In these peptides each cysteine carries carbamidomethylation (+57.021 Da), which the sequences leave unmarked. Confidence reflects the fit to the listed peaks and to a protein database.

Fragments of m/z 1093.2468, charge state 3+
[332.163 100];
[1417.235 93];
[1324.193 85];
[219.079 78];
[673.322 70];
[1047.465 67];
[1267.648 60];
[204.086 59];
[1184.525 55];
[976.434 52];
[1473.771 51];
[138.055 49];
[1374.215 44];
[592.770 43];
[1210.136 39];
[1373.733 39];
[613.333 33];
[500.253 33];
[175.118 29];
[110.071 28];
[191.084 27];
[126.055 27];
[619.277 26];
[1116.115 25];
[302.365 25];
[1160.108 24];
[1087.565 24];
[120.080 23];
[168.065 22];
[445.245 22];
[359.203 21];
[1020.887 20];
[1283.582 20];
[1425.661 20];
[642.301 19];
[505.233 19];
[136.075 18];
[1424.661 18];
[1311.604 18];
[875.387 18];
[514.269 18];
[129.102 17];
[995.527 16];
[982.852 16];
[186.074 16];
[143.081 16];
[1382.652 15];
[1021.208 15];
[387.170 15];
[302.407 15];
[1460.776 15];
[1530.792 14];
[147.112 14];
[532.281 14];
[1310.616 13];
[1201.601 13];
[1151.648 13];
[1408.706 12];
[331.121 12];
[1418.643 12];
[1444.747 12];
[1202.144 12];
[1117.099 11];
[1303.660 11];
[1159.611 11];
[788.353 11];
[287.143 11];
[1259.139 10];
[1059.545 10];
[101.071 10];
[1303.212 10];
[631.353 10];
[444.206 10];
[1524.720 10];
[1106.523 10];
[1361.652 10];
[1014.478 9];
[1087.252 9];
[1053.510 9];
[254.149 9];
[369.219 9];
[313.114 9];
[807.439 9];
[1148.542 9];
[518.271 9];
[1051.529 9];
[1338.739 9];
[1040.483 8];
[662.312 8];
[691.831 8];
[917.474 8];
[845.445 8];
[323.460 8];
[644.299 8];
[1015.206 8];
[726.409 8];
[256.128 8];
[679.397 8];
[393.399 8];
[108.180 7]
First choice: SMILSVLDTSLQRPAGLIVVHATSN[Deamidated]GQEPSR (prob. 0.99)
Monoisotopic mass: 3276.7136 Da; Error: +1.5 ppm; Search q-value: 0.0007; Protein match: SH3 and multiple ankyrin repeat domains protein 3 (Shank3, Q4ACU6); Protein positions: 1194-1224; Residues whose order the peaks leave open: S1-M2, S10-L11, P14-I18, G26-E28, P29-S30
Fragment annotation:
mz,ion
101.071,Imm-Q
110.071,Imm-H
175.118,y1
191.084,a2
219.079,b2
332.163,b3
359.203,y3
445.245,b4
514.269,b5-H2O
532.281,b5
592.770,y11++
613.333,b6-H2O
631.353,b6
642.301,y12++
673.322,y6
691.831,y13++
726.409,b7-H2O
788.353,y7
875.387,y8
917.474,y18++
976.434,y9
982.852,y28+++
995.527,y19++
1047.465,y10
1059.545,y20++
1087.252,precursor-H2O+++
1087.565,precursor-NH3+++
1116.115,b21++
1151.648,b22++
1159.611,y22++
1160.108,y22++ isotope
1184.525,y11
1201.601,y23-NH3++
1210.136,y23++
1259.139,y24-NH3++
1267.648,y24++
1283.582,y12
1303.212,b25++
1324.193,y25++
1373.733,y26++
1374.215,y26++ isotope
1382.652,y13
1408.706,y27-NH3++
1417.235,y27++
1473.771,y28++

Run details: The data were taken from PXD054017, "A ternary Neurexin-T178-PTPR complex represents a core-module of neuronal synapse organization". Organisms in this study: Mus musculus and Rattus norvegicus. Sample conditions: material: brain membrane fraction; treatment: none (input membranes); method: Q Exactive HF-X, HCD top25. The proteins underwent trypsin digestion. Ions fragmented via HCD.